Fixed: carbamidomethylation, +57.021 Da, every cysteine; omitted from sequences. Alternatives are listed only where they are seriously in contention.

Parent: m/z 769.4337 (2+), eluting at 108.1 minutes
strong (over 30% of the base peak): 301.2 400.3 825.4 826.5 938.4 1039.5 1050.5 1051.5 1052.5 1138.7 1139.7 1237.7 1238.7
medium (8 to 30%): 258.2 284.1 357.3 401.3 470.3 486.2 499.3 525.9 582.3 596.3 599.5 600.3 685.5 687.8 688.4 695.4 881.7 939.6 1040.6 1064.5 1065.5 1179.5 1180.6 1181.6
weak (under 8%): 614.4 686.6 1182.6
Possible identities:
1. YHVVTLPEELPLK (99%)
Calculated mass: 1536.8552 Da; Backbone bonds with an ion: 8 of 12; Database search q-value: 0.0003; Source protein: arsenite-transporting ATPase (Bd3763, Q6MH02); Precursor neutral mass: 1536.853 Da
Peak identities:
| m/z | ion |
|---|---|
| 357.3 | y3 |
| 470.3 | y4 |
| 599.5 | y5 |
| 825.4 | y7 |
| 938.4 | y8 |
| 1039.5 | y9 |
| 1138.7 | y10 |
| 1237.7 | y11 |
| 301.2 | b2 |
| 400.3 | b3 |
| 499.3 | b4 |
| 600.3 | b5 |
| 1181.6 | b10 |
| 695.4 | b6-H2O |
| 1050.5 | b9-H2O |
| 582.3 | b5-H2O or y5-NH3 |
| 401.3 | b3 isotope |
| 826.5 | y7 isotope |
| 1040.6 | y9 isotope |
| 1051.5 | b9-H2O isotope |
| 1139.7 | y10 isotope |
| 1182.6 | b10 isotope |
| 1238.7 | y11 isotope |

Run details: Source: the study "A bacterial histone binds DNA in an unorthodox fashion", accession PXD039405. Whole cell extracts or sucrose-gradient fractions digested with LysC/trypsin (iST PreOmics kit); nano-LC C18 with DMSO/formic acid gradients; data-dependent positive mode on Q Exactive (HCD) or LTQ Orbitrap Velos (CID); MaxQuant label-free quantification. Sample conditions: organism: Bdellovibrio bacteriovorus; material: cells; extract: sucrose gradient top fraction (soluble cytosolic proteins); method: LTQ Orbitrap Velos, CID, 120 min stepped gradient. Peptides were produced with trypsin as the protease. Fragmentation type: CID. The fragment scans are low resolution (about ±0.5 m/z).